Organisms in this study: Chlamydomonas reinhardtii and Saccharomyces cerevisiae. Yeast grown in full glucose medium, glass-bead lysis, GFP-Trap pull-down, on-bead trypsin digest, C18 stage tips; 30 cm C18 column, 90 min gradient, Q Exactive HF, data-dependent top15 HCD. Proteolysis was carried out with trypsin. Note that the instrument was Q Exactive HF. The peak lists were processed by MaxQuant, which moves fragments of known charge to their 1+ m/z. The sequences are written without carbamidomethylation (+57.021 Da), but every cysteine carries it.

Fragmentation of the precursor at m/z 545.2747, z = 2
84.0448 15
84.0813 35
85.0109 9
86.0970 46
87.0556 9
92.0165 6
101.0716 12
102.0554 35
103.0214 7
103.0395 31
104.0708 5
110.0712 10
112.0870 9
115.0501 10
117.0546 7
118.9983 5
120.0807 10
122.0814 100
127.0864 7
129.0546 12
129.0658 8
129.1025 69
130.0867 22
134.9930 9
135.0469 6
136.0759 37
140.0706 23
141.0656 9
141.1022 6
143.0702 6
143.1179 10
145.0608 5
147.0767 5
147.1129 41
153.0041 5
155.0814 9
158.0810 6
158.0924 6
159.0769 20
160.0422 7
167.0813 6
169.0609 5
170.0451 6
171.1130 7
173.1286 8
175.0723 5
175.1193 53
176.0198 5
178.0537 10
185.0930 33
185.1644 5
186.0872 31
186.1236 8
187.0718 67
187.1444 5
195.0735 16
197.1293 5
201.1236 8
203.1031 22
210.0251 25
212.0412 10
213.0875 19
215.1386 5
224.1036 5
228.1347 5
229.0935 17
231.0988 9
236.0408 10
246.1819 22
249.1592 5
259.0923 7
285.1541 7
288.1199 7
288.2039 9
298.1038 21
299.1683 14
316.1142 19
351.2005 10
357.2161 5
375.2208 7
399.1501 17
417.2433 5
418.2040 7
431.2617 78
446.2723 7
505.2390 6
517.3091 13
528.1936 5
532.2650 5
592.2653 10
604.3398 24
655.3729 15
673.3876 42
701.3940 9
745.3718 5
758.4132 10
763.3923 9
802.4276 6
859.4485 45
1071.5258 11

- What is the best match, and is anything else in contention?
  {"ETGEELGQVK": 0.99}

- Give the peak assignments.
  84.0448: Imm-E-H2O | 84.0813: Imm-K-NH3 | 86.0970: Imm-L/I | 101.0716: Imm-Q | 102.0554: a1 | 129.1025: y1-H2O | 130.0867: y1-NH3 | 147.1129: y1 | 203.1031: a2 | 213.0875: b2-H2O | 231.0988: b2 | 246.1819: y2 | 285.1541: internal-GQV | 288.1199: b3 | 298.1038: internal-GEE-H2O | 316.1142: internal-GEE | 357.2161: y3-NH3 | 399.1501: b4-H2O | 431.2617: y4 | 528.1936: b5-H2O | 655.3729: y6-H2O | 673.3876: y6 | 802.4276: y7 | 859.4485: y8

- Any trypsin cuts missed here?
  Zero.

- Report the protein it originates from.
  Vacuolar serine-type carboxypeptidase ATG42 (ATG42, P38109, Saccharomyces cerevisiae), residues 450 to 459.